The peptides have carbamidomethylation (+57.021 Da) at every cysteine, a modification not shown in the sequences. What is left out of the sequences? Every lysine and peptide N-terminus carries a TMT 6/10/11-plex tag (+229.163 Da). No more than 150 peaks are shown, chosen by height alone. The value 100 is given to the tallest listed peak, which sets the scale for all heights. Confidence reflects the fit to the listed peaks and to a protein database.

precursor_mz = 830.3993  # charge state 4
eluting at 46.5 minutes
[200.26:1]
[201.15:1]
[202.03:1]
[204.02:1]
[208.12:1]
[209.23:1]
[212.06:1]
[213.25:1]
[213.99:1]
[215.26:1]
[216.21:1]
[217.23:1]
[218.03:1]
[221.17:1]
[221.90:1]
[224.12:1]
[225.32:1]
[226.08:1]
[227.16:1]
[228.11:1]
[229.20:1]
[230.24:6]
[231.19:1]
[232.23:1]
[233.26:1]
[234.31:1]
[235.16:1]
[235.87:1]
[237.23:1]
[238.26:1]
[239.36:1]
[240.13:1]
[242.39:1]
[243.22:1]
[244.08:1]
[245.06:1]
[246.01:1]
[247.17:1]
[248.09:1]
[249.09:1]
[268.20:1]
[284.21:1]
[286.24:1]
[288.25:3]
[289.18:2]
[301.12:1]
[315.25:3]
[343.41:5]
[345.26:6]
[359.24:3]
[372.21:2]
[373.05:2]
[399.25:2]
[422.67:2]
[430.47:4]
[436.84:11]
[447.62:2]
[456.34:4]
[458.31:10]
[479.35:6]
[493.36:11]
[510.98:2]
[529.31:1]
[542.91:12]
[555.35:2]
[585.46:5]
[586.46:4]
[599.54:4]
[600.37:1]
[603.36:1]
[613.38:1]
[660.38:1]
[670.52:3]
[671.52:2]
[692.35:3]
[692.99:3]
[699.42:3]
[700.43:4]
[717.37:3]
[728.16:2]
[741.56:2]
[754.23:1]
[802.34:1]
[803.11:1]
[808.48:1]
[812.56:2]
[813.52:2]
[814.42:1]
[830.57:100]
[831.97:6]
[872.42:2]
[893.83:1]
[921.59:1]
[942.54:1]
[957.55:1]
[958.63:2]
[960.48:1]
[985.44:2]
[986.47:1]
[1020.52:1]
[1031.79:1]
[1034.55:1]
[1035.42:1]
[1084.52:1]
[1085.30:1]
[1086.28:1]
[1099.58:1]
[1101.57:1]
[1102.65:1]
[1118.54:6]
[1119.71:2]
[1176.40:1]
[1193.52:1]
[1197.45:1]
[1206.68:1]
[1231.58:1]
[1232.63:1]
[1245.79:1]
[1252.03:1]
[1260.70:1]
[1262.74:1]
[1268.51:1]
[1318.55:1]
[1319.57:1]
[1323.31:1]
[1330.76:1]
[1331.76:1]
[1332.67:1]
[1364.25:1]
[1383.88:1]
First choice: M[Oxidation]GHGDEIVLADANFPTSSICQCGPVEIR
Confidence in the match: very high
Molecular formula: C137[13C]4H225N38[15N]O47S3 | Theoretical neutral mass: 3317.5682 Da | Precursor mass error: -0.0 ppm | Protein: Fucose mutarotase (Fuom, Q8R2K1) | Protein's organism: Mus musculus | Order not shown by the fragments: M1-H3, G4-D5, A10-D11, N13-F14, T16-S17, Q21-C22, P24-V25, I27-R28
Peak assignments:
b8²⁺	542.91
b6²⁺	436.84
b7²⁺	493.36
y9	1118.54
b9²⁺	599.54
y2	288.25
b11²⁺	692.35
y6	670.52
b5²⁺	372.21
y7-H2O	812.56
b6	872.42
y8	958.63
b7	985.44
y3-H2O	399.25
b12²⁺	728.16
y9+i	1119.71
y10	1231.58
b8	1084.52
y14²⁺	802.34
y5	613.38
y13²⁺	754.23
y10+i	1232.63
b3²⁺	286.24
b7+i	986.47
y11	1318.55
y11+i	1319.57
y3²⁺	209.23
b11	1383.88

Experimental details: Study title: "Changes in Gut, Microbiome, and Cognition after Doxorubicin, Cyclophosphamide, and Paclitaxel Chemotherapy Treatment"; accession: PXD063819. The sample material stems from Mus musculus. The proteins were cleaved with trypsin. The instrument in this experiment was Orbitrap Eclipse. Expect fragment mass errors of up to 0.5 m/z.